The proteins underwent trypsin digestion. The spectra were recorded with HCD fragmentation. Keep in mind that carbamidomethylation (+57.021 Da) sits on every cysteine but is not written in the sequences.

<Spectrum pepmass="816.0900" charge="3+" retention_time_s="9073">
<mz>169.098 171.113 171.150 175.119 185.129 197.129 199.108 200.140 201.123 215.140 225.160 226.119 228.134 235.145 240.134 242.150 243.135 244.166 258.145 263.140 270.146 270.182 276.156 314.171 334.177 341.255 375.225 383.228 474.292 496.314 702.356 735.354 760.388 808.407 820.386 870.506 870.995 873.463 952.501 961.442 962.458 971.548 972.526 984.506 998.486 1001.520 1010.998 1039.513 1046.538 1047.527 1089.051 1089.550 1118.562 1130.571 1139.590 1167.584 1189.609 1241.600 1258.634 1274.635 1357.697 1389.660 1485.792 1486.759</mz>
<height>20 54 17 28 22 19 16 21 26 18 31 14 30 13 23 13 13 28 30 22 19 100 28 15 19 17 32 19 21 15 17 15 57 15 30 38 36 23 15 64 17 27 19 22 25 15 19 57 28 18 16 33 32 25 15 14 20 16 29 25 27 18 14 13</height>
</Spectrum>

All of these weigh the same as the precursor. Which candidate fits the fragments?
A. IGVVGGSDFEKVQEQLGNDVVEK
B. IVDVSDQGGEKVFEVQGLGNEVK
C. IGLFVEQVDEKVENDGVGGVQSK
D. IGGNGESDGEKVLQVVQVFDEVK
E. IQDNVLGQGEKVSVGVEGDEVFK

The peptide is IGVVGGSDFEKVQEQLGNDVVEK (A). Count of matched b and y ions: 16 for A, 1 for B, 4 for C, 3 for D and 2 for E.

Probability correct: 0.99
Fragment matches: y2 = 276.156, y3 = 375.225, y4 = 474.292, y7 = 760.388, y8 = 873.463, y9 = 1001.520, y10 = 1130.571, y11 = 1258.634, y12 = 1357.697, y13 = 1485.792, y18(2+) = 1010.998, y19(2+) = 1039.513, y20(2+) = 1089.051, b2 = 171.113, b3 = 270.182, b11 = 1089.550, y2-H2O = 258.145, y9-NH3 = 984.506, y11-NH3 = 1241.600, internal DVV = 314.171